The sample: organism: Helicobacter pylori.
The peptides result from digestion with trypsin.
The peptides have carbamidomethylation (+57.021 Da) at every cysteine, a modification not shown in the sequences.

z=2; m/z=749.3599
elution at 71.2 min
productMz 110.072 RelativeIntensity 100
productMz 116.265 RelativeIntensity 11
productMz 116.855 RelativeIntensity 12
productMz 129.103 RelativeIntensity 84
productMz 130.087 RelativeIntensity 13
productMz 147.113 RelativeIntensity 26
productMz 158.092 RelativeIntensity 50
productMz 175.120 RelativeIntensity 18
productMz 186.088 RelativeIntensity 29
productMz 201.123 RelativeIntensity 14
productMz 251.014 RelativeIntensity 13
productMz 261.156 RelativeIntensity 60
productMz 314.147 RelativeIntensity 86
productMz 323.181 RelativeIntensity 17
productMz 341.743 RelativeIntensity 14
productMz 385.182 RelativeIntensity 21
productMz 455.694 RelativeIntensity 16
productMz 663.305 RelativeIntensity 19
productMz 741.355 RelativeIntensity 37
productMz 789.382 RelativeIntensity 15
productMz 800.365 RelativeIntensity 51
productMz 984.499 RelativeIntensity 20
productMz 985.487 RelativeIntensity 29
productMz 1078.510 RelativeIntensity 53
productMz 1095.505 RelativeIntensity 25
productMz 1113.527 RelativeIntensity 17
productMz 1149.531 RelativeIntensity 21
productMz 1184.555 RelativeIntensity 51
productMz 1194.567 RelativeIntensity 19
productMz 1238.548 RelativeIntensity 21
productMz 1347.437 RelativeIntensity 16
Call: NAQAEALHCLENK
P(correct): 99%
Formula: C61H100N20O22S
Calculated monoisotopic mass: 1496.7042 Da
Precursor mass error: +0.7 ppm
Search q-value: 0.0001
Organism: Helicobacter pylori
Stretches of unproven order: N1-A2, A6-L7, C9-E11
What each peak is:
  147.11 y1
  261.16 y2
  663.31 y5
  800.37 y6
  984.50 y8
  1113.53 y9
  1184.56 y10
  186.09 b2
  314.15 b3
  385.18 b4
  129.10 y1-H2O
  130.09 y1-NH3
  1095.51 y9-H2O
  158.09 a2
  110.07 immonium H